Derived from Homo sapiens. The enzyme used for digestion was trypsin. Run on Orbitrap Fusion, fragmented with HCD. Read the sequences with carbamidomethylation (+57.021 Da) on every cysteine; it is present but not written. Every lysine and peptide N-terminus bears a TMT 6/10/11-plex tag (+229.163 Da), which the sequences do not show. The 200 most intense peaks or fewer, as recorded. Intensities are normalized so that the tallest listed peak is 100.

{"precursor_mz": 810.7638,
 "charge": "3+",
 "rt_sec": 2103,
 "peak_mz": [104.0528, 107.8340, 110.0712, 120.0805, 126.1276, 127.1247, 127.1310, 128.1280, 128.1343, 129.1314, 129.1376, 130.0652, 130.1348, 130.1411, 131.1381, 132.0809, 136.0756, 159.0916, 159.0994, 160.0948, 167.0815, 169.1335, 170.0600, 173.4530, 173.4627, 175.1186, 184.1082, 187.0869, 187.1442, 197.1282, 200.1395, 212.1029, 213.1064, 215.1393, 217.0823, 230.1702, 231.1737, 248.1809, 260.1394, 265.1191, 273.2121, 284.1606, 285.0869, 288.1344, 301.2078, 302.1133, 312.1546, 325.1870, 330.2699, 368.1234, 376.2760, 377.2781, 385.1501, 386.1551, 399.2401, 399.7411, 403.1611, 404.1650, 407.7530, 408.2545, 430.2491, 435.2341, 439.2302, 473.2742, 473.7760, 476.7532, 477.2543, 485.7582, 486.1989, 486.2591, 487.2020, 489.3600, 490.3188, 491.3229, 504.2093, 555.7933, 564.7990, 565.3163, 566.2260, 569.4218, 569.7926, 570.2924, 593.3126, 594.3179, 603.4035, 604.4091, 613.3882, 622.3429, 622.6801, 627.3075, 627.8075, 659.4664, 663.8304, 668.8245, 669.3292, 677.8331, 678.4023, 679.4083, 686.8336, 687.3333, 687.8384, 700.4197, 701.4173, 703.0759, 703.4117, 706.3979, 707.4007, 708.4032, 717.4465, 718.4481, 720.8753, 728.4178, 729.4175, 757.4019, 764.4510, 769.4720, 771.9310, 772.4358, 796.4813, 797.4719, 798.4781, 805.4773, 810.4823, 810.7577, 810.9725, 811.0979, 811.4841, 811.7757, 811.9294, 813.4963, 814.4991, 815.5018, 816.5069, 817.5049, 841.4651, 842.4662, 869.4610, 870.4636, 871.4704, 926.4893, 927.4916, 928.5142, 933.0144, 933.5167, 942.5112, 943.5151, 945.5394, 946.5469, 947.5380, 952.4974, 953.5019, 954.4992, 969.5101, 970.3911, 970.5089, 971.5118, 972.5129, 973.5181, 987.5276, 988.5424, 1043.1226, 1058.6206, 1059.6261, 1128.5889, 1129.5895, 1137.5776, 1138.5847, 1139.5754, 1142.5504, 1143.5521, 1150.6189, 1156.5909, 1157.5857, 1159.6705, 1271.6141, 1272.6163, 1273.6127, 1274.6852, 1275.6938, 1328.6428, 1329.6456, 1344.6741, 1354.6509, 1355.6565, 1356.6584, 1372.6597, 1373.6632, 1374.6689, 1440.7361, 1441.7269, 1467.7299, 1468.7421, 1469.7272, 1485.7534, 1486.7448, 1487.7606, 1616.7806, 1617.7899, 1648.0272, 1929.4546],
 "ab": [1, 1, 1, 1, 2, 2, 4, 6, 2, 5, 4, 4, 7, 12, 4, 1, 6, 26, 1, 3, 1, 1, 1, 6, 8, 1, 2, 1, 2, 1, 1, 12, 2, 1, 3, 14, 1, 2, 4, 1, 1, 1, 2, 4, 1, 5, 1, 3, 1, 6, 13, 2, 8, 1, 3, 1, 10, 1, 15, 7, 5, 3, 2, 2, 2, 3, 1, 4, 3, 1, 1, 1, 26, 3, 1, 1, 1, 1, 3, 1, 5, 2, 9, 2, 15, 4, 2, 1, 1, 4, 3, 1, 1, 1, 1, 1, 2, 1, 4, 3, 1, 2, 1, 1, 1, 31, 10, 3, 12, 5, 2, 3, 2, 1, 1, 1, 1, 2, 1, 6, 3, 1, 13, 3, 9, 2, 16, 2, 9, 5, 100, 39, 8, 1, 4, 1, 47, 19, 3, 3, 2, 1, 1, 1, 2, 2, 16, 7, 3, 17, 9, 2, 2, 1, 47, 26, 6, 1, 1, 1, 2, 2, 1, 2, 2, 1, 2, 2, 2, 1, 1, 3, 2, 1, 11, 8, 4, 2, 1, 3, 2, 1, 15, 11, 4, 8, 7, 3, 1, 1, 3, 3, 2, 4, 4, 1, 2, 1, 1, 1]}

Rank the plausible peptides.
{"AEYLYTWDTLMPNINK": "99%"}

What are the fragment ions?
{"104.0528": "M immonium", "126.1276": "reporter", "127.1247": "reporter", "127.1310": "reporter", "128.1280": "reporter", "128.1343": "reporter", "129.1314": "reporter", "129.1376": "reporter", "130.1348": "reporter", "130.1411": "reporter", "131.1381": "reporter", "136.0756": "Y immonium", "159.0916": "W immonium", "160.0948": "W immonium isotope", "184.1082": "internal PN-CO", "187.1442": "internal TL-CO", "197.1282": "internal TL-H2O", "212.1029": "internal PN", "213.1064": "internal PN isotope", "215.1393": "internal TL", "217.0823": "internal DT", "230.1702": "whole tag", "231.1737": "whole tag isotope", "260.1394": "internal TW-CO", "265.1191": "internal YT", "273.2121": "a1", "288.1344": "internal TW", "301.2078": "b1", "302.1133": "internal WD", "325.1870": "internal PNI", "376.2760": "y1", "377.2781": "y1 isotope", "385.1501": "internal TWD-H2O", "386.1551": "internal TWD-H2O isotope", "399.2401": "y5-NH3 2+", "399.7411": "y5-NH3 2+ isotope", "403.1611": "internal TWD", "404.1650": "internal TWD isotope", "407.7530": "y5 2+", "408.2545": "y5 2+ isotope", "430.2491": "b2", "439.2302": "internal PNIN", "473.2742": "y6 2+", "473.7760": "y6 2+ isotope", "490.3188": "y2", "491.3229": "y2 isotope", "504.2093": "internal TWDT", "565.3163": "a3", "566.2260": "internal YTWD", "593.3126": "b3", "594.3179": "b3 isotope", "603.4035": "y3", "604.4091": "y3 isotope", "678.4023": "a4", "679.4083": "a4 isotope", "700.4197": "y4-NH3", "701.4173": "y4-NH3 isotope", "706.3979": "b4", "707.4007": "b4 isotope", "708.4032": "b4 2nd isotope", "717.4465": "y4", "718.4481": "y4 isotope", "797.4719": "y5-NH3", "798.4781": "y5-NH3 isotope", "814.4991": "y5", "815.5018": "y5 isotope", "816.5069": "y5 2nd isotope", "817.5049": "y5 3rd isotope", "841.4651": "a5", "842.4662": "a5 isotope", "869.4610": "b5", "870.4636": "b5 isotope", "871.4704": "b5 2nd isotope", "928.5142": "y6-NH3", "942.5112": "a6", "943.5151": "a6 isotope", "945.5394": "y6", "946.5469": "y6 isotope", "952.4974": "b6-H2O", "953.5019": "b6-H2O isotope", "954.4992": "b6-H2O 2nd isotope", "970.5089": "b6", "971.5118": "b6 isotope", "972.5129": "b6 2nd isotope", "973.5181": "b6 3rd isotope", "1058.6206": "y7", "1059.6261": "y7 isotope", "1128.5889": "a7", "1129.5895": "a7 isotope", "1138.5847": "b7-H2O", "1156.5909": "b7", "1157.5857": "b7 isotope", "1159.6705": "y8", "1271.6141": "b8", "1272.6163": "b8 isotope", "1273.6127": "b8 2nd isotope", "1344.6741": "a9", "1354.6509": "b9-H2O", "1355.6565": "b9-H2O isotope", "1356.6584": "b9-H2O 2nd isotope", "1372.6597": "b9", "1373.6632": "b9 isotope", "1374.6689": "b9 2nd isotope", "1467.7299": "b10-H2O", "1468.7421": "b10-H2O isotope", "1485.7534": "b10", "1486.7448": "b10 isotope", "1487.7606": "b10 2nd isotope", "1616.7806": "b11", "1617.7899": "b11 isotope"}